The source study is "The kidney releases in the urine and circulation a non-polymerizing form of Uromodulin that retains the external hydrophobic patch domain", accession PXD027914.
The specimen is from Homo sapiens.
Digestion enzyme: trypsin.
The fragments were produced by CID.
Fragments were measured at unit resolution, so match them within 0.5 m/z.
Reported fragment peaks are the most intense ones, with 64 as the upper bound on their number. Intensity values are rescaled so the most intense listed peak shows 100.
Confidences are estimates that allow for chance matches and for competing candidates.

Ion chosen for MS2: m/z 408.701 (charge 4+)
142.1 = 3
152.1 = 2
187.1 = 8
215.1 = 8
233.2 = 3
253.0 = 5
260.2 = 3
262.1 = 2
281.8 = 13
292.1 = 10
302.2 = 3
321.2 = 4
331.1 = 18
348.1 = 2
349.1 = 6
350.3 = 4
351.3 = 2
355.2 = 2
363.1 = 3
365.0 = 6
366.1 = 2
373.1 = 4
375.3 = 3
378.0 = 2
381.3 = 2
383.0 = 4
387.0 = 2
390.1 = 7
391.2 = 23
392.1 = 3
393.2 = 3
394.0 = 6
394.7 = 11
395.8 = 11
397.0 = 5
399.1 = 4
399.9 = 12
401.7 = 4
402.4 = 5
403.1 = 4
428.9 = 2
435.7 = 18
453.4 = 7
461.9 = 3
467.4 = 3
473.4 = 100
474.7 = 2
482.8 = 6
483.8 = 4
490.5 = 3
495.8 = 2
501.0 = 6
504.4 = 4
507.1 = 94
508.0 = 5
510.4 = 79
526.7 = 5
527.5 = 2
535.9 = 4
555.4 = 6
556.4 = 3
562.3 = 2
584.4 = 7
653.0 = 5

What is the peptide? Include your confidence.
1. LTIHDFDVEYHSR 99%

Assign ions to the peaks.
- 473.4: y11³⁺
- 507.1: y12³⁺
- 435.7: y10³⁺
- 281.8: y4²⁺ or b5-H2O²⁺
- 215.1: b2
- 262.1: y2

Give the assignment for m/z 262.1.
That's y2 at m/z 262.1, in other words the last 2 residues (SR), charge 1+.

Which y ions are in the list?
y2, y10, y11 and y12.